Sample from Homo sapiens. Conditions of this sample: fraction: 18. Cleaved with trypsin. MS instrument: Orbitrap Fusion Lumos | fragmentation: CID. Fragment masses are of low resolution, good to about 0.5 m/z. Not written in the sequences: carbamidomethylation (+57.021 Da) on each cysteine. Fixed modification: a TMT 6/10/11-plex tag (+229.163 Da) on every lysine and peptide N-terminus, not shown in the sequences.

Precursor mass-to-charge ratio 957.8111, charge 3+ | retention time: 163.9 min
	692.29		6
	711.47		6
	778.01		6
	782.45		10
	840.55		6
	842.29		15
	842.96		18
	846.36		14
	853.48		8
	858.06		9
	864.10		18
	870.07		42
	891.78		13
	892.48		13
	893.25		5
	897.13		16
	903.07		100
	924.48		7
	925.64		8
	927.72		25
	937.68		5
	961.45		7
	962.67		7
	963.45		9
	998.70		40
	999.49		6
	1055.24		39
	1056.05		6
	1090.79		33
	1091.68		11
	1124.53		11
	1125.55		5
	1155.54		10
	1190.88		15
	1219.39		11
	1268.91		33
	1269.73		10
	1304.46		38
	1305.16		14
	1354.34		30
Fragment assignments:
y7	692.29
b12(2+)	842.29
b13(2+)	891.78
b14(2+)	927.72
b6	961.45
b15(2+)	963.45
b16(2+)	998.70
b17(2+)	1055.24
b18(2+)	1090.79
b7	1124.53
b7 M+1	1125.55
b19(2+)	1155.54
b20(2+)	1190.88
b21(2+)	1219.39
b22(2+)	1268.91
b23(2+)	1304.46
Proposed sequence: WSACNIYSTQNEVAAALAEAGVAVF
Est. probability: 60%
Observed mass: 2870.411 Da